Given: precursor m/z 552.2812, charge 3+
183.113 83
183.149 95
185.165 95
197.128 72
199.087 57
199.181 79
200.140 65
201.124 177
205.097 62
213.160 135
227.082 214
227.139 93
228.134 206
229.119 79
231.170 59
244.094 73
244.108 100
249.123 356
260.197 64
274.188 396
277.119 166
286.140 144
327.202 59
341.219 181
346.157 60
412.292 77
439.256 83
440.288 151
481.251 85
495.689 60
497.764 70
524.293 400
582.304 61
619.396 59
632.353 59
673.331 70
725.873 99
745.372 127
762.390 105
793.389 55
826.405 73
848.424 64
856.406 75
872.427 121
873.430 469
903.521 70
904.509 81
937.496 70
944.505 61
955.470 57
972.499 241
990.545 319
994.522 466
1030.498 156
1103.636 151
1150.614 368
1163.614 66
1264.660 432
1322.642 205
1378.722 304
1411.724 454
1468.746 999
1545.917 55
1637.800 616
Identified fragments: y8+ = 937.496 | y9+ = 994.522 | y9++ = 497.764 | y11+ = 1150.614 | y12++ = 632.353 | y13+ = 1378.722 | b2+ = 277.119 | a2+ = 249.123
Matches:
1) FEDLGVGGLDKEFTK - fairly confident
Modified residues: none; Intensity explained: 17%; Bonds covered: 5 of 14; Protein match: Vesicular-fusion protein SEC18 (SEC18, P18759); Species: Saccharomyces cerevisiae

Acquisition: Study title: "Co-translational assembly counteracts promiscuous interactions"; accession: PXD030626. The sample is from Saccharomyces cerevisiae. Strep-Tactin affinity pull-down eluates reduced (TCEP), alkylated (IAA), S-trap tryptic digestion, OASIS desalting; nano-LC C18 (50 cm) 90 min gradient, data-dependent HCD on Orbitrap Fusion Lumos. Sample conditions: material: affinity pull-down eluate. The protease used was trypsin. The measurements were made on Orbitrap Fusion Lumos. Note that fragments of known charge are reported as if singly charged.